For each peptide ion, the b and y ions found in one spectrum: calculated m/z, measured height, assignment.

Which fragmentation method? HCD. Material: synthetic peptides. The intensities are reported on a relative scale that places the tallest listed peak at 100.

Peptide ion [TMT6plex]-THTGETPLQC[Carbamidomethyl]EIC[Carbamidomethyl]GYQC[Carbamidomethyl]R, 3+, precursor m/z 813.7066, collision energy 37
mz: 1583.676 | rel: 6 | assignment: y12,
mz: 1486.624 | rel: 6 | assignment: y11,
mz: 1373.540 | rel: 29 | assignment: y10,
mz: 1245.481 | rel: 68 | assignment: y9,
mz: 1194.632 | rel: 11 | assignment: b9,
mz: 1085.450 | rel: 39 | assignment: y8,
mz: 1066.573 | rel: 28 | assignment: b8,
mz: 956.408 | rel: 62 | assignment: y7,
mz: 953.489 | rel: 6 | assignment: b7,
mz: 856.436 | rel: 60 | assignment: b6,
mz: 843.324 | rel: 100 | assignment: y6,
mz: 755.389 | rel: 69 | assignment: b5,
mz: 742.356 | rel: 8 | assignment: b11++,
mz: 683.293 | rel: 57 | assignment: y5,
mz: 677.835 | rel: 8 | assignment: b10++,
mz: 597.819 | rel: 13 | assignment: b9++,
mz: 569.324 | rel: 24 | assignment: b3,
mz: 533.790 | rel: 22 | assignment: b8++,
mz: 477.248 | rel: 22 | assignment: b7++,
mz: 468.277 | rel: 32 | assignment: b2,
mz: 463.208 | rel: 19 | assignment: y3,
mz: 428.722 | rel: 47 | assignment: b6++,
mz: 378.198 | rel: 37 | assignment: b5++,
mz: 335.150 | rel: 18 | assignment: y2,
mz: 331.218 | rel: 16 | assignment: b1,
mz: 313.677 | rel: 20 | assignment: b4++,
mz: 285.166 | rel: 9 | assignment: b3++,
mz: 234.642 | rel: 5 | assignment: b2++,
mz: 175.119 | rel: 39 | assignment: y1

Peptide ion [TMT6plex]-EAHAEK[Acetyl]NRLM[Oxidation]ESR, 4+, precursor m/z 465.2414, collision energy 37
mz: 767.389 | rel: 4 | assignment: b5,
mz: 651.313 | rel: 3 | assignment: y5,
mz: 646.325 | rel: 8 | assignment: y10++,
mz: 638.346 | rel: 2 | assignment: b4,
mz: 610.806 | rel: 3 | assignment: y9++,
mz: 567.309 | rel: 15 | assignment: b3,
mz: 546.285 | rel: 4 | assignment: y8++,
mz: 538.229 | rel: 2 | assignment: y4,
mz: 526.272 | rel: 7 | assignment: b7++,
mz: 469.251 | rel: 10 | assignment: b6++,
mz: 461.232 | rel: 2 | assignment: y7++,
mz: 440.912 | rel: 2 | assignment: b9+++,
mz: 430.250 | rel: 100 | assignment: b2,
mz: 403.218 | rel: 4 | assignment: b8+++,
mz: 391.194 | rel: 9 | assignment: y3,
mz: 384.198 | rel: 6 | assignment: b5++,
mz: 359.213 | rel: 56 | assignment: b1,
mz: 319.677 | rel: 7 | assignment: b4++,
mz: 284.158 | rel: 49 | assignment: b3++,
mz: 262.151 | rel: 31 | assignment: y2,
mz: 175.119 | rel: 18 | assignment: y1

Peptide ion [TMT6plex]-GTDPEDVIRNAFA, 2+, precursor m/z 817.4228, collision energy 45
mz: 1131.579 | rel: 28 | assignment: y10,
mz: 1056.541 | rel: 2 | assignment: b8,
mz: 943.457 | rel: 9 | assignment: b7,
mz: 905.484 | rel: 6 | assignment: y8,
mz: 844.389 | rel: 49 | assignment: b6,
mz: 790.457 | rel: 23 | assignment: y7,
mz: 729.362 | rel: 6 | assignment: b5,
mz: 691.389 | rel: 3 | assignment: y6,
mz: 606.825 | rel: 1 | assignment: b9++,
mz: 600.319 | rel: 4 | assignment: b4,
mz: 578.305 | rel: 6 | assignment: y5,
mz: 503.266 | rel: 100 | assignment: b3,
mz: 388.239 | rel: 12 | assignment: b2,
mz: 287.192 | rel: 12 | assignment: b1,
mz: 237.123 | rel: 6 | assignment: y2

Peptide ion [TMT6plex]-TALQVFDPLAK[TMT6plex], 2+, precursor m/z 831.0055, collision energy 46
mz: 1004.561 | rel: 9 | assignment: b7,
mz: 919.545 | rel: 2 | assignment: y6,
mz: 889.534 | rel: 3 | assignment: b6,
mz: 772.477 | rel: 2 | assignment: y5,
mz: 742.466 | rel: 13 | assignment: b5,
mz: 657.450 | rel: 55 | assignment: y4,
mz: 643.398 | rel: 67 | assignment: b4,
mz: 560.397 | rel: 10 | assignment: y3,
mz: 515.339 | rel: 66 | assignment: b3,
mz: 447.313 | rel: 39 | assignment: y2,
mz: 402.255 | rel: 100 | assignment: b2,
mz: 376.276 | rel: 41 | assignment: y1,
mz: 331.218 | rel: 69 | assignment: b1

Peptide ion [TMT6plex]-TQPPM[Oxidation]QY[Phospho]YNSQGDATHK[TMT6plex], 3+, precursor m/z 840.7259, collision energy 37
mz: 1349.665 | rel: 5 | assignment: y10,
mz: 1186.601 | rel: 8 | assignment: y9,
mz: 1171.506 | rel: 7 | assignment: b7,
mz: 1072.558 | rel: 13 | assignment: y8,
mz: 985.526 | rel: 4 | assignment: y7,
mz: 928.476 | rel: 7 | assignment: b6,
mz: 857.468 | rel: 30 | assignment: y6,
mz: 800.417 | rel: 22 | assignment: b5,
mz: 685.419 | rel: 25 | assignment: y4,
mz: 614.382 | rel: 23 | assignment: y3,
mz: 593.804 | rel: 3 | assignment: y9++,
mz: 556.329 | rel: 7 | assignment: b3,
mz: 536.783 | rel: 9 | assignment: y8++,
mz: 513.335 | rel: 41 | assignment: y2,
mz: 459.276 | rel: 100 | assignment: b2,
mz: 429.238 | rel: 13 | assignment: y6++,
mz: 376.276 | rel: 45 | assignment: y1,
mz: 343.213 | rel: 5 | assignment: y4++,
mz: 331.218 | rel: 18 | assignment: b1,
mz: 307.695 | rel: 7 | assignment: y3++,
mz: 257.171 | rel: 17 | assignment: y2++

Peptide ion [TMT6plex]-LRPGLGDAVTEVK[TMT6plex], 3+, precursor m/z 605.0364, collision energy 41
mz: 1338.758 | rel: 4 | assignment: b11,
mz: 1314.747 | rel: 1 | assignment: y11,
mz: 1209.715 | rel: 1 | assignment: b10,
mz: 1108.668 | rel: 3 | assignment: b9,
mz: 1047.588 | rel: 1 | assignment: y8,
mz: 1009.599 | rel: 9 | assignment: b8,
mz: 938.562 | rel: 32 | assignment: b7,
mz: 875.540 | rel: 8 | assignment: y6,
mz: 823.535 | rel: 2 | assignment: b6,
mz: 804.503 | rel: 5 | assignment: y5,
mz: 719.417 | rel: 1 | assignment: b12++,
mz: 705.434 | rel: 36 | assignment: y4,
mz: 669.883 | rel: 10 | assignment: b11++,
mz: 605.361 | rel: 36 | assignment: b10++,
mz: 604.387 | rel: 21 | assignment: y3,
mz: 554.837 | rel: 11 | assignment: b9++,
mz: 505.303 | rel: 20 | assignment: b8++,
mz: 499.355 | rel: 7 | assignment: b2,
mz: 475.344 | rel: 40 | assignment: y2,
mz: 469.785 | rel: 100 | assignment: b7++,
mz: 412.271 | rel: 2 | assignment: b6++,
mz: 383.760 | rel: 1 | assignment: b5++,
mz: 376.276 | rel: 49 | assignment: y1,
mz: 343.254 | rel: 23 | assignment: b1,
mz: 327.218 | rel: 2 | assignment: b4++,
mz: 250.181 | rel: 3 | assignment: b2++

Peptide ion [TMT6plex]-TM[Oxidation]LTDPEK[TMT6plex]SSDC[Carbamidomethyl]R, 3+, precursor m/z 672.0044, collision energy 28
mz: 840.432 | rel: 15 | assignment: b11++,
mz: 807.412 | rel: 18 | assignment: b5,
mz: 604.301 | rel: 100 | assignment: y8++,
mz: 491.253 | rel: 2 | assignment: y6++,
mz: 335.150 | rel: 33 | assignment: y2,
mz: 331.218 | rel: 1 | assignment: b1,
mz: 175.119 | rel: 1 | assignment: y1

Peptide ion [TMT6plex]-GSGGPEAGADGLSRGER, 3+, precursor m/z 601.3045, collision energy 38
mz: 1088.544 | rel: 1 | assignment: y11,
mz: 1085.506 | rel: 2 | assignment: b11,
mz: 1028.485 | rel: 29 | assignment: b10,
mz: 1017.507 | rel: 1 | assignment: y10,
mz: 913.458 | rel: 2 | assignment: b9,
mz: 889.449 | rel: 1 | assignment: y8,
mz: 842.421 | rel: 7 | assignment: b8,
mz: 814.397 | rel: 20 | assignment: b16++,
mz: 785.399 | rel: 7 | assignment: b7,
mz: 774.422 | rel: 8 | assignment: y7,
mz: 749.876 | rel: 2 | assignment: b15++,
mz: 721.365 | rel: 3 | assignment: b14++,
mz: 714.845 | rel: 4 | assignment: y15++,
mz: 714.362 | rel: 29 | assignment: b6,
mz: 657.823 | rel: 4 | assignment: y13++,
mz: 604.316 | rel: 1 | assignment: y5,
mz: 544.776 | rel: 20 | assignment: y11++,
mz: 509.257 | rel: 3 | assignment: y10++,
mz: 488.267 | rel: 35 | assignment: b4,
mz: 480.746 | rel: 1 | assignment: y9++,
mz: 445.228 | rel: 3 | assignment: y8++,
mz: 431.245 | rel: 4 | assignment: b3,
mz: 387.714 | rel: 100 | assignment: y7++,
mz: 374.224 | rel: 2 | assignment: b2,
mz: 361.183 | rel: 6 | assignment: y3,
mz: 359.204 | rel: 1 | assignment: y6++,
mz: 302.662 | rel: 1 | assignment: y5++,
mz: 287.192 | rel: 3 | assignment: b1,
mz: 259.146 | rel: 1 | assignment: y4++,
mz: 175.119 | rel: 21 | assignment: y1

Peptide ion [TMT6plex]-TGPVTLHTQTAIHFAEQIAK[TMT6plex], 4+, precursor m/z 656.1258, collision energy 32
mz: 1035.604 | rel: 10 | assignment: y7,
mz: 1031.550 | rel: 5 | assignment: b17++,
mz: 967.520 | rel: 5 | assignment: b16++,
mz: 912.502 | rel: 10 | assignment: y14++,
mz: 902.999 | rel: 10 | assignment: b15++,
mz: 888.535 | rel: 30 | assignment: y6,
mz: 867.480 | rel: 5 | assignment: b14++,
mz: 843.972 | rel: 20 | assignment: y13++,
mz: 817.498 | rel: 30 | assignment: y5,
mz: 798.492 | rel: 20 | assignment: b6,
mz: 793.946 | rel: 30 | assignment: b13++,
mz: 793.449 | rel: 10 | assignment: y12++,
mz: 725.730 | rel: 5 | assignment: b18+++,
mz: 725.417 | rel: 55 | assignment: b12++,
mz: 713.070 | rel: 5 | assignment: y17+++,
mz: 688.456 | rel: 15 | assignment: y4,
mz: 688.035 | rel: 50 | assignment: b17+++,
mz: 668.875 | rel: 30 | assignment: b11++,
mz: 646.365 | rel: 10 | assignment: y15+++,
mz: 645.349 | rel: 55 | assignment: b16+++,
mz: 633.356 | rel: 10 | assignment: b10++,
mz: 608.670 | rel: 5 | assignment: y14+++,
mz: 602.335 | rel: 40 | assignment: b15+++,
mz: 586.835 | rel: 10 | assignment: y8++,
mz: 582.832 | rel: 10 | assignment: b9++,
mz: 578.656 | rel: 25 | assignment: b14+++,
mz: 560.397 | rel: 45 | assignment: y3,
mz: 529.633 | rel: 40 | assignment: b13+++,
mz: 518.803 | rel: 10 | assignment: b8++,
mz: 518.305 | rel: 5 | assignment: y7++,
mz: 485.292 | rel: 10 | assignment: b3,
mz: 468.279 | rel: 15 | assignment: b7++,
mz: 447.313 | rel: 100 | assignment: y2,
mz: 376.276 | rel: 40 | assignment: y1

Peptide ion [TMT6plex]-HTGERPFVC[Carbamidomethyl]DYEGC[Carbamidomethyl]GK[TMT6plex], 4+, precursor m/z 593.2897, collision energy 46
mz: 810.442 | rel: 2 | assignment: b5,
mz: 796.380 | rel: 3 | assignment: b11++,
mz: 779.392 | rel: 4 | assignment: y5,
mz: 714.848 | rel: 59 | assignment: b10++,
mz: 657.335 | rel: 8 | assignment: b9++,
mz: 654.341 | rel: 8 | assignment: b4,
mz: 650.349 | rel: 32 | assignment: y4,
mz: 593.328 | rel: 26 | assignment: y3,
mz: 577.319 | rel: 11 | assignment: b8++,
mz: 527.785 | rel: 27 | assignment: b7++,
mz: 525.298 | rel: 2 | assignment: b3,
mz: 468.277 | rel: 4 | assignment: b2,
mz: 454.251 | rel: 2 | assignment: b6++,
mz: 433.297 | rel: 100 | assignment: y2,
mz: 405.725 | rel: 10 | assignment: b5++,
mz: 376.276 | rel: 34 | assignment: y1,
mz: 367.229 | rel: 15 | assignment: b1,
mz: 352.193 | rel: 2 | assignment: b7+++,
mz: 303.170 | rel: 1 | assignment: b6+++,
mz: 297.168 | rel: 6 | assignment: y3++,
mz: 263.153 | rel: 1 | assignment: b3++,
mz: 217.152 | rel: 1 | assignment: y2++,
mz: 188.642 | rel: 1 | assignment: y1++,
mz: 184.118 | rel: 1 | assignment: b1++